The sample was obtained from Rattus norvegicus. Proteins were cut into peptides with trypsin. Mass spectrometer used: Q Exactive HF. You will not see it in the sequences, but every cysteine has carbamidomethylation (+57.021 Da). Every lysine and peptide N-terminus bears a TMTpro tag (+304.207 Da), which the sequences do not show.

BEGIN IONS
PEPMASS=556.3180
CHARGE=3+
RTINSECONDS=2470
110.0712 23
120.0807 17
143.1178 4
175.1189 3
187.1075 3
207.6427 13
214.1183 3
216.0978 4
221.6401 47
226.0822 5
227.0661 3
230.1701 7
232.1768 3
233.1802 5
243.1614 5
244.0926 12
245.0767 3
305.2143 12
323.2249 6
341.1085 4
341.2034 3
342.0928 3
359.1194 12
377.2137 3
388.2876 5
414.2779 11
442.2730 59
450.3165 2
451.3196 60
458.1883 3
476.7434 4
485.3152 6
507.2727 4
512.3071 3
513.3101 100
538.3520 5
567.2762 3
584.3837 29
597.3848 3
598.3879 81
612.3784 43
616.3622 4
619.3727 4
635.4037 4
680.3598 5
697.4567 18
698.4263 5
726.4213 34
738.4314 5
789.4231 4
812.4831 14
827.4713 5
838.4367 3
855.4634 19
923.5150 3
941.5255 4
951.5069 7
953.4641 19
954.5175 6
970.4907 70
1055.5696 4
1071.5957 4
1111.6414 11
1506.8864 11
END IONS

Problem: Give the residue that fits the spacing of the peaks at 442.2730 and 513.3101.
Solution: Here the gap is 71.0371, a match for alanine (A) with its residue mass of 71.0371.

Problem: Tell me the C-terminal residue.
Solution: That is lysine (K).

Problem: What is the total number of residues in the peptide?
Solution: 9 residues long.

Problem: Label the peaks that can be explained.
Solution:
  451.3196 y1 +K
  598.3879 y2 +F
  697.4567 y3 +V
  812.4831 y4 +D
  941.5255 y5 +E
  1055.5696 y6 +N
  442.2730 b1 +H
  221.6401 b1²⁺
  513.3101 b2 +A
  612.3784 b3 +V
  726.4213 b4 +N
  855.4634 b5 +E
  970.4907 b6 +D
  923.5150 y5-H2O
  838.4367 b5-NH3
  953.4641 b6-NH3
  476.7434 b6-H2O²⁺
  414.2779 a1
  485.3152 a2
  584.3837 a3
  698.4263 a4
  827.4713 a5
  214.1183 int. VN
  216.0978 int. NE-CO
  226.0822 int. NE-H2O
  227.0661 int. ED-H2O
  244.0926 int. NE
  245.0767 int. ED
  341.1085 int. NED-H2O
  359.1194 int. NED
  458.1883 int. VNED
  110.0712 Imm-H
  120.0807 Imm-F
  305.2143 intact tag

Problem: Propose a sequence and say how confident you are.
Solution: HAVNEDVFK [0.99]

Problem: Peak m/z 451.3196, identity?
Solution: m/z 451.3196 represents y1, namely the last residue (K), charge 1+.

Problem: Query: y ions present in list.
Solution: y1, y2, y3, y4, y5 and y6.

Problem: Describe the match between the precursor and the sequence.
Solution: The error is -0.8 ppm relative to the theoretical m/z of 556.3185.

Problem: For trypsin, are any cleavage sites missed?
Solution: Zero missed sites.